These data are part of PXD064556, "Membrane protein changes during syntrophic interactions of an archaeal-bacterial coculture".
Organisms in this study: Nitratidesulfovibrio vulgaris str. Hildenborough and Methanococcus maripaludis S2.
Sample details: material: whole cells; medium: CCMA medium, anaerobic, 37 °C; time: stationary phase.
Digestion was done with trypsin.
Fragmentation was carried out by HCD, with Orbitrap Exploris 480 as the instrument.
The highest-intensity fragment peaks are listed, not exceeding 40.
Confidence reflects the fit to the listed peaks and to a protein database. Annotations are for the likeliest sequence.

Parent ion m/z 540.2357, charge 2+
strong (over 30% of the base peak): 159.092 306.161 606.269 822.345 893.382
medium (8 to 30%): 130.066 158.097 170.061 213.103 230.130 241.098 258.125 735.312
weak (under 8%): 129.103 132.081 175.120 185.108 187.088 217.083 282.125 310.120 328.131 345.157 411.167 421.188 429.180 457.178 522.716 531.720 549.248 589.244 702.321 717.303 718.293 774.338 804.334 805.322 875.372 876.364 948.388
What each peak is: {"159.092": "W immonium", "175.120": "y1", "217.083": "internal-SE", "230.130": "a2", "258.125": "b2", "306.161": "y2", "345.157": "b3", "421.188": "y3", "531.720": "precursor-NH3(2+)", "549.248": "y4", "589.244": "y5-NH3", "606.269": "y5", "717.303": "y6-H2O", "718.293": "y6-NH3", "735.312": "y6", "804.334": "y7-H2O", "805.322": "y7-NH3", "822.345": "y7", "875.372": "y8-H2O", "893.382": "y8"}
Sequences that fit:
1. WASEGQDMR (prob. 0.99)
Mods: none
Molecular formula: C44H66N14O16S
Calculated mass: 1078.4502 Da
Precursor error: +6.2 ppm
Share of listed intensity explained: 73%
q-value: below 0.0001
Species: Nitratidesulfovibrio vulgaris
Observed mass: 1078.457 Da
Order not fixed by the main ion series: none